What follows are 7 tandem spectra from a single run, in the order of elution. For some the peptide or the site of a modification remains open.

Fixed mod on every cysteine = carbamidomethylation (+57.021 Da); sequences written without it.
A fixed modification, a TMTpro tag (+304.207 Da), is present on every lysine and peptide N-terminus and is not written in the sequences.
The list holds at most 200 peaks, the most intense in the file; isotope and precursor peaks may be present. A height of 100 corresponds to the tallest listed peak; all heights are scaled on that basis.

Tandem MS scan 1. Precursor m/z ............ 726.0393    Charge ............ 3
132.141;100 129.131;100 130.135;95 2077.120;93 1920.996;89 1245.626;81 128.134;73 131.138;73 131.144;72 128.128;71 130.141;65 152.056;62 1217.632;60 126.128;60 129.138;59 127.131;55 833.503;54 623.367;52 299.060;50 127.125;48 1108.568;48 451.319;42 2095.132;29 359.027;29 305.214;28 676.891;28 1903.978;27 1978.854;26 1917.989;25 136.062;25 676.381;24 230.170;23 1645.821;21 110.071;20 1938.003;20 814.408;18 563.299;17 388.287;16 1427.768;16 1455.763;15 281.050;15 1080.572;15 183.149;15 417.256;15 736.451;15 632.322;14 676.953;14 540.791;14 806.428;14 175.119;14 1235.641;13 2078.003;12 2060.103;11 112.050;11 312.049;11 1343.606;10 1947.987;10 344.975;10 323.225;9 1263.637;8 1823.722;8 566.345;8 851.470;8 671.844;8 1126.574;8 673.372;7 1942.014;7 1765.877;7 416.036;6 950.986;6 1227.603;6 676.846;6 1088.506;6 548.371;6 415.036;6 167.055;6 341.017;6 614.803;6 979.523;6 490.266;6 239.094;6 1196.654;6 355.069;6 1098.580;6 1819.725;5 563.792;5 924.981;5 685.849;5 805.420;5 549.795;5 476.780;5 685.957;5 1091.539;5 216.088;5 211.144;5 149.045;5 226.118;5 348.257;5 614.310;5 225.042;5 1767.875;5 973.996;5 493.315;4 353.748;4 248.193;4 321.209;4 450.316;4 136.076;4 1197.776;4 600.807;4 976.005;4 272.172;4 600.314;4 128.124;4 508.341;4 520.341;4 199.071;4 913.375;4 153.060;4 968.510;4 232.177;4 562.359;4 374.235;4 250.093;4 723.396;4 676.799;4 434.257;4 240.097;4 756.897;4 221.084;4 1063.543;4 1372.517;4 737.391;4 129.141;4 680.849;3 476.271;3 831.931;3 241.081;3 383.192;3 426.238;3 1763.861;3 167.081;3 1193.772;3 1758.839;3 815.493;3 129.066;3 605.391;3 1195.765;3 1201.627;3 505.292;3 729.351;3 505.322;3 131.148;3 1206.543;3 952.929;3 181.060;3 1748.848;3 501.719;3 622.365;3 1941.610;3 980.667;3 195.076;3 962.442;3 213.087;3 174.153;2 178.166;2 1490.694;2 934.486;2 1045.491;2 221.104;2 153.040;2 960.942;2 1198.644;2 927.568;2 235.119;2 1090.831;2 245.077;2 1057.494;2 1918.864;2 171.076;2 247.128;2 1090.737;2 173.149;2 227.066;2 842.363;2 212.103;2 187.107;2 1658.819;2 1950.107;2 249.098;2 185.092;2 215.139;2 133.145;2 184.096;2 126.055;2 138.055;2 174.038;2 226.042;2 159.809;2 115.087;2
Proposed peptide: T[+79.9663]RYGSQEHPIGDK
Posterior probability: 0.55
Next best: TRYGS[+79.9663]QEHPIGDK - 0.45
Too few site-determining ions to place the modification firmly.
Measured neutral mass: 2175.096 Da
Ions assigned for the leading candidate: imm(H) (110.071); tag reporter (126.128); tag reporter (127.125); tag reporter (127.131); tag reporter (128.124); tag reporter (128.128); tag reporter (128.134); tag reporter (129.131); tag reporter (129.138); tag reporter (129.141); tag reporter (130.135); tag reporter (130.141); tag reporter (131.138); tag reporter (131.144); tag reporter (131.148); tag reporter (132.141); tag reporter (133.145); imm(Y) (136.076); cleaved tag (305.214); int(PIGD) (383.192); y5²⁺ (417.256); b5-H3PO4²⁺ (426.238); y1 (451.319); y6-H2O²⁺ (476.780); b6-H3PO4²⁺ (490.266); y2 (566.345); y3 (623.367); b9-H3PO4²⁺ (671.844); y4 (736.451); b11-H3PO4²⁺ (756.897); b12-H3PO4²⁺ (814.408); y5-H2O (815.493); y5 (833.503); b5-H3PO4 (851.470); b6-H3PO4 (979.523); b7-H3PO4 (1108.568); b7 (1206.543); b8-H3PO4 (1245.626); b8 (1343.606); b10-H3PO4 (1455.763)

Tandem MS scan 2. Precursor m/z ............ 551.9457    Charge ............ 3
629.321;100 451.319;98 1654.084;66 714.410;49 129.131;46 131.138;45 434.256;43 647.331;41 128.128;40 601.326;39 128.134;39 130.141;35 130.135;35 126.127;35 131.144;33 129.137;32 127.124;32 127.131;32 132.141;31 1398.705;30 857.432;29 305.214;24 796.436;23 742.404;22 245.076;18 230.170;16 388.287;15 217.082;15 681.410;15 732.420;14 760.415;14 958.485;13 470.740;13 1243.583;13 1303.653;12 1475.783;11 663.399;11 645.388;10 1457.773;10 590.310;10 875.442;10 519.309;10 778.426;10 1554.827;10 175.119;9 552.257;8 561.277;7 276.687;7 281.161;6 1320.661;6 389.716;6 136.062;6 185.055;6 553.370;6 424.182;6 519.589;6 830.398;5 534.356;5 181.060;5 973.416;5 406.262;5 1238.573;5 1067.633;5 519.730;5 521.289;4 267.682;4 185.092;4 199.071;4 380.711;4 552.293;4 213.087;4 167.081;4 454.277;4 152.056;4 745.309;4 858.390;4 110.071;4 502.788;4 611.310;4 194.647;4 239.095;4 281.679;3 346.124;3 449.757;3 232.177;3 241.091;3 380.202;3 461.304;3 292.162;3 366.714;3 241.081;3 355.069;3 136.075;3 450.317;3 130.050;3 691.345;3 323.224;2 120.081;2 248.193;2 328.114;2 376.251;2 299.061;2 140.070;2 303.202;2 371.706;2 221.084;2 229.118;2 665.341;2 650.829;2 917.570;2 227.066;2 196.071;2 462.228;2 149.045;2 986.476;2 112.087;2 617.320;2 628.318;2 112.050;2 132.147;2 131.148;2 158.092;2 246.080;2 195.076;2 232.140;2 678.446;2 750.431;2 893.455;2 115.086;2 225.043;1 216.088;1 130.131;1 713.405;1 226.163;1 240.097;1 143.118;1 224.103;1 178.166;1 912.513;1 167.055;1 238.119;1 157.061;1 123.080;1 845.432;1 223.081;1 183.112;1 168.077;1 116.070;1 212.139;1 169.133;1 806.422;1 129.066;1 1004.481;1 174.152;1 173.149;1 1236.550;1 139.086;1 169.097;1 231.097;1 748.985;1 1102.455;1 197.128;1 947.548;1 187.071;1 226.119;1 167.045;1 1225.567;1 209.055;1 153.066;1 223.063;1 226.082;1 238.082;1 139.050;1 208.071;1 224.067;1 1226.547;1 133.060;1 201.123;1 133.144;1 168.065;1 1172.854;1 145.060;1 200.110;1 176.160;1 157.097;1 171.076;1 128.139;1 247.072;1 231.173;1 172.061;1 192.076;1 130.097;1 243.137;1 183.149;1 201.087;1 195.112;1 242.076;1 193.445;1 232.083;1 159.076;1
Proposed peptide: ESS[+79.9663]GIDETK
Posterior probability: 0.98
Modifications: phosphorylation on S3; Measured neutral mass: 1652.815 Da
Ions assigned: tag reporter (126.127); tag reporter (127.124); tag reporter (127.131); tag reporter (128.128); tag reporter (128.134); tag reporter (128.139); tag reporter (129.131); tag reporter (129.137); tag reporter (130.131); tag reporter (130.135); tag reporter (130.141); tag reporter (131.138); tag reporter (131.144); tag reporter (131.148); tag reporter (132.141); tag reporter (132.147); tag reporter (133.144); y1²⁺ (226.163); y2-H2O²⁺ (267.682); y2²⁺ (276.687); cleaved tag (305.214); int(DET-H2O) (328.114); int(DET) (346.124); y4-H2O²⁺ (389.716); a1 (406.262); b1 (434.256); y1 (451.319); b2 (521.289); y2-H2O (534.356); b3-H3PO4 (590.310); b4-H3PO4 (647.331); y3-H2O (663.399); y3 (681.410); b4 (745.309); b5-H3PO4 (760.415); y4-H2O (778.426); y4 (796.436); a5 (830.398); b5 (858.390); b6-H3PO4 (875.442); b6 (973.416); b7-H3PO4 (1004.481); b7 (1102.455)

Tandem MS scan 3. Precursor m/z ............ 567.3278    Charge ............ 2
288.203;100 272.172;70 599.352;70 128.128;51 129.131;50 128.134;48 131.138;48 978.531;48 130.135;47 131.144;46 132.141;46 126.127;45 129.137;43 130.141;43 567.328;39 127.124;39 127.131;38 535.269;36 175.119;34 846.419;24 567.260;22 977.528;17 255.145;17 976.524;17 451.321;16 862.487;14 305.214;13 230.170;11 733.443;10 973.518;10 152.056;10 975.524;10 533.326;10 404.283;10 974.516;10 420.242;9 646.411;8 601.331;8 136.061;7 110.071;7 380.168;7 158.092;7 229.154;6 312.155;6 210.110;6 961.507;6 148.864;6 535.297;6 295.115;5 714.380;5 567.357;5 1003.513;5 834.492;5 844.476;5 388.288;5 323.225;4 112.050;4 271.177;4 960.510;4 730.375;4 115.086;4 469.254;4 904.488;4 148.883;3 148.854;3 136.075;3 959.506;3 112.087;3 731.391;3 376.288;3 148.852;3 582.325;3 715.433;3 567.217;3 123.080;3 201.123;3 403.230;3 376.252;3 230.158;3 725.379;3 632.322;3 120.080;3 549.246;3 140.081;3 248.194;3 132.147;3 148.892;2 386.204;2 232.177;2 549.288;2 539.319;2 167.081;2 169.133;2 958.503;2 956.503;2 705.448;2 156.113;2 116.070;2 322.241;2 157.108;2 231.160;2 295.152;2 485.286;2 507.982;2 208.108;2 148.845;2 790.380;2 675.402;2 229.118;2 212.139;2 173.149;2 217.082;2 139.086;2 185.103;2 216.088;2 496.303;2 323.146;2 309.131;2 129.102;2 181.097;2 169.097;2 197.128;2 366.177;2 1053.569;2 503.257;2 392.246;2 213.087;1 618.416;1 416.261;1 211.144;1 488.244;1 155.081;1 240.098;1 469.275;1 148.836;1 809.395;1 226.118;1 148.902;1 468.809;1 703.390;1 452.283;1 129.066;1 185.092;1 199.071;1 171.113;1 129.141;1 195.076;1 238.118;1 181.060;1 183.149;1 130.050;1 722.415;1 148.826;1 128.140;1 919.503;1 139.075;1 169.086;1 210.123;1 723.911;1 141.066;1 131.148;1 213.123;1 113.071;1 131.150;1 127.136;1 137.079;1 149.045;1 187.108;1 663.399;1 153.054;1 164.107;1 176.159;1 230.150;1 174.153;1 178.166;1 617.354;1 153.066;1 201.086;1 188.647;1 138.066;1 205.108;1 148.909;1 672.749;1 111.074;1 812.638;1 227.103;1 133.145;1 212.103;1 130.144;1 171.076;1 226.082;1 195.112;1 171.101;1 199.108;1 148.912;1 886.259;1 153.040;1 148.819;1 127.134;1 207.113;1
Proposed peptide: VELSEPR
Posterior probability: 0.99
Modifications: only the fixed ones; Measured neutral mass: 1132.641 Da
Ions assigned: imm(R-NH3) (112.087); tag reporter (126.127); tag reporter (127.124); tag reporter (127.131); tag reporter (127.134); tag reporter (127.136); tag reporter (128.128); tag reporter (128.134); tag reporter (128.140); tag reporter (129.131); tag reporter (129.137); tag reporter (129.141); tag reporter (130.135); tag reporter (130.141); tag reporter (130.144); tag reporter (131.138); tag reporter (131.144); tag reporter (131.148); tag reporter (131.150); tag reporter (132.141); tag reporter (132.147); tag reporter (133.145); y1-H2O (157.108); y1-NH3 (158.092); y1 (175.119); y2-NH3 (255.145); y2 (272.172); cleaved tag (305.214); a1 (376.288); b1 (404.283); y4 (488.244); b2 (533.326); parent²⁺ (567.328); y5 (601.331); a3 (618.416); b3 (646.411); a4 (705.448); b4-H2O (715.433); y6 (730.375); b4 (733.443); a5 (834.492); b5-H2O (844.476); b5 (862.487)
Probable co-eluting peptide: DDPVDLR (2+, m/z 567.31): y2 (288.203); y3 (403.230); b2 (535.269); y5 (599.352); b3 (632.322); y6 (714.380); b4 (731.391); b5 (846.419); b6 (959.506)

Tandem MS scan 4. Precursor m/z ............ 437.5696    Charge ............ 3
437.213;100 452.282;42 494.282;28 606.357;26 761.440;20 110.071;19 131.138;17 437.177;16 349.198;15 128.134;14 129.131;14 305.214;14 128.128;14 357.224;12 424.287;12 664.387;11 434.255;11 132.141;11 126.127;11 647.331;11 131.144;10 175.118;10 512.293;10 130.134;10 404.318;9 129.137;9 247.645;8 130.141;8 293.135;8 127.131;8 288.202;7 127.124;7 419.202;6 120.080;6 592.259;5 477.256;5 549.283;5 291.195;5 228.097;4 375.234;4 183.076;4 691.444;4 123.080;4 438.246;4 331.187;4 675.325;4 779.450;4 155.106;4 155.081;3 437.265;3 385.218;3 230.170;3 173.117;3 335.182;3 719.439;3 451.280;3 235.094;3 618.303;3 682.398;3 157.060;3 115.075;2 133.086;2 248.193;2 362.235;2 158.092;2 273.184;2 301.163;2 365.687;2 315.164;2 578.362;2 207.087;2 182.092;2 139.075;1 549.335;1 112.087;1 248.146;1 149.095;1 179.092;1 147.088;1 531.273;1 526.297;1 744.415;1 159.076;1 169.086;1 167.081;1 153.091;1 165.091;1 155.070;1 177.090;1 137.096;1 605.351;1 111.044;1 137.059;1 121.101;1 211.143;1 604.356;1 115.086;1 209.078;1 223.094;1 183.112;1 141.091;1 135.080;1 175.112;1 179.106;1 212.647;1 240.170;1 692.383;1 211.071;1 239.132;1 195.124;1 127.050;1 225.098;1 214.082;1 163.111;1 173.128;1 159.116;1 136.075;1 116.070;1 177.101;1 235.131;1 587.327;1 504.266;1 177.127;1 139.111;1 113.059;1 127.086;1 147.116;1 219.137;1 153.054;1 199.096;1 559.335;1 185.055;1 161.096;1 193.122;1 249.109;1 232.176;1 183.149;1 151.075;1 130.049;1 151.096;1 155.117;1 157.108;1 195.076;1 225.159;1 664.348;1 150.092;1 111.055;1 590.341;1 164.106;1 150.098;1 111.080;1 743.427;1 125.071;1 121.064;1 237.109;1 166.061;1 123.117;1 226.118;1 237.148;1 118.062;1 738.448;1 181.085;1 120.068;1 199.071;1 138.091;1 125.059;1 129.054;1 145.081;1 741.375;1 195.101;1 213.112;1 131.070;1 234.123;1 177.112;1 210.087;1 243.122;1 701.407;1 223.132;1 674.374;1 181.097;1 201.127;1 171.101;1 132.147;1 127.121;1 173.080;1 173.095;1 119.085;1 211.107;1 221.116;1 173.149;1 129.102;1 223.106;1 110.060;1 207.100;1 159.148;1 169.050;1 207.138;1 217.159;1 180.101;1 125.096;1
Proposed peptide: FPGIHS[+79.9663]LR
Posterior probability: 0.99
Modifications: phosphorylation on S6; Measured neutral mass: 1309.687 Da
Ions assigned: imm(H) (110.071); imm(R-NH3) (112.087); imm(F) (120.080); tag reporter (126.127); int(PG-CO) (127.086); tag reporter (127.121); tag reporter (127.124); tag reporter (127.131); tag reporter (128.128); tag reporter (128.134); tag reporter (129.131); tag reporter (129.137); tag reporter (130.134); tag reporter (130.141); tag reporter (131.138); tag reporter (131.144); tag reporter (132.141); tag reporter (132.147); int(PG) (155.081); y1-H2O (157.108); y1-NH3 (158.092); y1 (175.118); y4-H3PO4²⁺ (247.645); y4-H3PO4²⁺ isotope (248.146); y2 (288.202); cleaved tag (305.214); y3-H3PO4 (357.224); a1 (424.287); b1 (452.282); y4-H3PO4 (494.282); b2 (549.335); a3 (578.362); y4 (592.259); b3 (606.357); y6-H3PO4 (664.387); a4 (691.444); b4 (719.439); y7-H3PO4 (761.440)

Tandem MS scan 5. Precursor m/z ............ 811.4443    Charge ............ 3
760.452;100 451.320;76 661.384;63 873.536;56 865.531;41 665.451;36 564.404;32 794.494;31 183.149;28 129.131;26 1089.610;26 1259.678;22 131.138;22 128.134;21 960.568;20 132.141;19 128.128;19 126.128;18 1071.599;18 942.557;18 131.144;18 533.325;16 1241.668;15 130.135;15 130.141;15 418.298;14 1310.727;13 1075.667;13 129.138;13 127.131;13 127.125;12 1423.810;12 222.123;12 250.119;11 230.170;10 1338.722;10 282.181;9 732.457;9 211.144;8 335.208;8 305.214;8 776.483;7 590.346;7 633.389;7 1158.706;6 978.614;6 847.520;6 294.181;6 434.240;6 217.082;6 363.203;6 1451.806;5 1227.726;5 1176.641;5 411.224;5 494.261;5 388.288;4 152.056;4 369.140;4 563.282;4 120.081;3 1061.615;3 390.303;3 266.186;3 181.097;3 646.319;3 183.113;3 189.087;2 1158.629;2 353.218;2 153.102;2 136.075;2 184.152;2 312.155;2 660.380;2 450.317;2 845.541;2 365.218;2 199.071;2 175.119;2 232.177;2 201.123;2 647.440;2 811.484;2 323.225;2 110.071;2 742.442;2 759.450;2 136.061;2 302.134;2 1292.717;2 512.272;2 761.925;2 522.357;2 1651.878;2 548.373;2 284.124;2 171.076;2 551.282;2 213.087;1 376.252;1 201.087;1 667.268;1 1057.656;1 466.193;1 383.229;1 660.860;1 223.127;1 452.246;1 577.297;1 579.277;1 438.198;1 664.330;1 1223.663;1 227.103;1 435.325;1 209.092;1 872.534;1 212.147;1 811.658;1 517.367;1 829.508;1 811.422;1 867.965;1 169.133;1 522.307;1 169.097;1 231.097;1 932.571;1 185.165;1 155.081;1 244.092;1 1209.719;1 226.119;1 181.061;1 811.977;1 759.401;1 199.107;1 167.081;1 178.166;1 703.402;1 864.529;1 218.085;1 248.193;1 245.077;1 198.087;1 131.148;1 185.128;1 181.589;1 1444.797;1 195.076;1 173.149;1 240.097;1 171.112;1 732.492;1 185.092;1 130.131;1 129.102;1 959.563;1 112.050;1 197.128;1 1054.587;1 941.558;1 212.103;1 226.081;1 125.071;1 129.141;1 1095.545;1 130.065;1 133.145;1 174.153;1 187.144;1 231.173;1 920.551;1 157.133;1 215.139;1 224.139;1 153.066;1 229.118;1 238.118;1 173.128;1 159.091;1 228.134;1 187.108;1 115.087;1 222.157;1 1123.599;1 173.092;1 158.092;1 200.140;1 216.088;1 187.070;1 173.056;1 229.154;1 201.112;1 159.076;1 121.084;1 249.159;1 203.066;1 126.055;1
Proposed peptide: IDGAVISEST[+79.9663]PIAETIK
Posterior probability: 0.98
Modifications: phosphorylation on T10; Measured neutral mass: 2431.311 Da
Ions assigned: tag reporter (126.128); tag reporter (127.125); tag reporter (127.131); tag reporter (128.128); tag reporter (128.134); tag reporter (129.131); tag reporter (129.138); tag reporter (129.141); tag reporter (130.131); tag reporter (130.135); tag reporter (130.141); tag reporter (131.138); tag reporter (131.144); tag reporter (131.148); tag reporter (132.141); tag reporter (133.145); int(IA-CO) (157.133); int(AV) (171.112); int(DG) (173.056); int(AE-CO) (173.092); int(IS-CO) (173.128); int(IS-H2O) (183.113); int(PI-CO) (183.149); int(PI-CO) isotope (184.152); int(IA) (185.128); int(TI-CO) (187.144); int(SE-CO) (189.087); int(TI-H2O) (197.128); int(SE-H2O) (199.071); int(AE) (201.087); int(IS) (201.123); int(PI) (211.144); int(PI) isotope (212.147); int(ET-H2O) (213.087); int(TI) (215.139); int(SE) (217.082); int(SE) isotope (218.085); int(GAV) (228.134); int(ET) (231.097); int(DGA) (244.092); int(PIA) (282.181); int(AET-H2O) (284.124); int(AET) (302.134); cleaved tag (305.214); a1 (390.303); int(PIAE) (411.224); b1 (418.298); y1 (451.320); int(PIAET) (512.272); b2 (533.325); y2 (564.404); b3 (590.346); a4 (633.389); y3-H2O (647.440); b4 (661.384); y3 (665.451); a5 (732.457); b5-H2O (742.442); b5 (760.452); y4-H2O (776.483); y4 (794.494); a6 (845.541); y5-H2O (847.520); y5 (865.531); b6 (873.536); a7 (932.571); b7-H2O (942.557); b7 (960.568); y6 (978.614); y7-H2O (1057.656); a8 (1061.615); b8-H2O (1071.599); y7 (1075.667); b8 (1089.610); b9-H2O (1158.629); y8-H3PO4 (1158.706); b9 (1176.641); b10-H3PO4 (1259.678)

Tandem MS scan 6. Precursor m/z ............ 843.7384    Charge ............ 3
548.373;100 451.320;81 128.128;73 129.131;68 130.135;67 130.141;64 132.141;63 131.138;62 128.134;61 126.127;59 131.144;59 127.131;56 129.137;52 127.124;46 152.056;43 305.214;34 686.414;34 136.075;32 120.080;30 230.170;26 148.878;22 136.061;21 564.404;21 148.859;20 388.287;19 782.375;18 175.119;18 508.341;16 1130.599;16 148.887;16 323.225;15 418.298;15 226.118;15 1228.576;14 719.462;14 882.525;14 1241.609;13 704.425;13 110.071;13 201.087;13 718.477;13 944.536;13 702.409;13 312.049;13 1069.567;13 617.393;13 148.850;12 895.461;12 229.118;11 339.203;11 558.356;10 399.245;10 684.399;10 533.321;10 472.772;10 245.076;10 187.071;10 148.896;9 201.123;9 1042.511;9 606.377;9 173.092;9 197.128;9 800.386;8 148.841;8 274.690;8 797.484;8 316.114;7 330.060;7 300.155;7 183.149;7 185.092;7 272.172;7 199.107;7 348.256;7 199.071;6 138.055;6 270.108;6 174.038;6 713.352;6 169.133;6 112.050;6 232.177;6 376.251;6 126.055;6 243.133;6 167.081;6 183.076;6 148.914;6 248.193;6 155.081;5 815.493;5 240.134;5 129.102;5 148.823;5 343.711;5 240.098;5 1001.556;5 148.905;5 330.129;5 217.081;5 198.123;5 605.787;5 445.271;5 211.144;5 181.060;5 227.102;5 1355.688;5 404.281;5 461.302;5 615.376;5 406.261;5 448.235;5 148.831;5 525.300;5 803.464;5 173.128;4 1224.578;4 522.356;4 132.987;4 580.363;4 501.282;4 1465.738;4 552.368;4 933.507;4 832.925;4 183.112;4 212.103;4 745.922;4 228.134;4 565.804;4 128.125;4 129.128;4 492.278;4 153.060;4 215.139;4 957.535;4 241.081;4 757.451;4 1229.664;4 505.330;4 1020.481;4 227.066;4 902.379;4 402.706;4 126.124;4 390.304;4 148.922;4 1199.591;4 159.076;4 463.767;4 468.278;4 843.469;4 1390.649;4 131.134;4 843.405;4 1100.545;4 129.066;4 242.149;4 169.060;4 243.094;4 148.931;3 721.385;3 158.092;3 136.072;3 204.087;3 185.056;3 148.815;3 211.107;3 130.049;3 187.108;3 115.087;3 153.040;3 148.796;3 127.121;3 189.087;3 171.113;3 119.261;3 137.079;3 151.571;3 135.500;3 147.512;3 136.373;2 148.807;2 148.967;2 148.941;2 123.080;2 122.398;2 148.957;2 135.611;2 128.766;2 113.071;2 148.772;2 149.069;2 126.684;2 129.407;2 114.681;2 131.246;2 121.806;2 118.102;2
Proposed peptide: AS[+79.9663]LGSLEGEVEAEASS[+79.9663]PK
Posterior probability: 0.95
Next best: AS[+79.9663]LGSLEGEVEAEAS[+79.9663]SPK - 0.05
Too few site-determining ions to place the modification firmly.
Modifications: phosphorylation on S2 and phosphorylation on S16; Measured neutral mass: 2528.193 Da
Ions assigned for the leading candidate: tag reporter (126.124); tag reporter (126.127); tag reporter (127.121); tag reporter (127.124); tag reporter (127.131); tag reporter (128.125); tag reporter (128.128); tag reporter (128.134); tag reporter (129.128); tag reporter (129.131); tag reporter (129.137); tag reporter (130.135); tag reporter (130.141); tag reporter (131.134); tag reporter (131.138); tag reporter (131.144); tag reporter (132.141); y2²⁺ (274.690); int(LEG) (300.155); cleaved tag (305.214); int(EGE) (316.114); int(EAE) (330.129); a1 (348.256); b1 (376.251); b2-H3PO4 (445.271); y1 (451.320); y2 (548.373); b3-H3PO4 (558.356); b4-H3PO4 (615.376); y3-H3PO4 (617.393); b5-H3PO4 (702.409); y4-H3PO4 (704.425); b4 (713.352); b5-H2O (782.375); b5 (800.386); b6-H3PO4 (815.493); b6-H2O (895.461); b7-H3PO4 (944.536); b8-H3PO4 (1001.556); b7 (1042.511); b9-H3PO4 (1130.599); b9 (1228.576); b10-H3PO4 (1229.664)

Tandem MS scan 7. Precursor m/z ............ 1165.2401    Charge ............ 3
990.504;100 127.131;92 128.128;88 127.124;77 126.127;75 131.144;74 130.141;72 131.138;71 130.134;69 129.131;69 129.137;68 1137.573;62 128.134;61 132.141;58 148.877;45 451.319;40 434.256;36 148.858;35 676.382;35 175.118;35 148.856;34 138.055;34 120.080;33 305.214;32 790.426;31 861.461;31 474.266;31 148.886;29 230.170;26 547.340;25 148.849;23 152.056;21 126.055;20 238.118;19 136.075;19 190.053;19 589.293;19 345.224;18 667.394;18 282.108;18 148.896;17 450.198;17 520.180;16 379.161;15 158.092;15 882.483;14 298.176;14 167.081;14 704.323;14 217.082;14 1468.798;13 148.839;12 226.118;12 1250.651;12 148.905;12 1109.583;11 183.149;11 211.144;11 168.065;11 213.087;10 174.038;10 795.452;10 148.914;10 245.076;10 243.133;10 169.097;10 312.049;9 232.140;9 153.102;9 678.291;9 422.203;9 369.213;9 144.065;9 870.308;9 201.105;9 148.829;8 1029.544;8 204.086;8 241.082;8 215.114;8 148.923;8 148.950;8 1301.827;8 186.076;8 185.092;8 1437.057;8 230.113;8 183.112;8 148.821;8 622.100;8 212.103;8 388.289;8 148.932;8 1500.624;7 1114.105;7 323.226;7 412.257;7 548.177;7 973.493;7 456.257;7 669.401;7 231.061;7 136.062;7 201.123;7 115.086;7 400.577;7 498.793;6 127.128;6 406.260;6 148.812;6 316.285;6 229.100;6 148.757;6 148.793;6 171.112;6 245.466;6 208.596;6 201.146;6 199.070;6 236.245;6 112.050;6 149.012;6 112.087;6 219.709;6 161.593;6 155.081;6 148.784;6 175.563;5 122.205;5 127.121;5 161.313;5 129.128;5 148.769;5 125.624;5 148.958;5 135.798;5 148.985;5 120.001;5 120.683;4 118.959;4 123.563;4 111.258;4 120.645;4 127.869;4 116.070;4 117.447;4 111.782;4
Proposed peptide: ELENAEFIPMPDS[+79.9663]PAPLSAAFSQSEK
Posterior probability: 0.95
Modifications: phosphorylation on S13; Measured neutral mass: 3492.698 Da
Ions assigned: imm(F) (120.080); tag reporter (126.127); tag reporter (127.121); tag reporter (127.124); tag reporter (127.128); tag reporter (127.131); tag reporter (128.128); tag reporter (128.134); tag reporter (129.128); tag reporter (129.131); tag reporter (129.137); tag reporter (130.134); tag reporter (130.141); tag reporter (131.138); tag reporter (131.144); tag reporter (132.141); int(SAA-H2O) (212.103); int(SAA) (230.113); int(PLS) (298.176); cleaved tag (305.214); int(APLS) (369.213); a1 (406.260); b1 (434.256); int(FSQS) (450.198); y1 (451.319); b2 (547.340); int(PDS[+79.9663]PA) (548.177); y3 (667.394); b3 (676.382); b4 (790.426); y4 (795.452); b5 (861.461); y5 (882.483); b6 (990.504); y6 (1029.544); a7 (1109.583); b7 (1137.573); b8 (1250.651); y11 (1468.798)

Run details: Derived from Mus musculus. Conditions of this sample: material: chondrocytes; extract: phosphopeptide enriched (Fe-NTA); fraction: 07. Proteins were cut into peptides with trypsin. Mass spectrometer used: Orbitrap Fusion Lumos.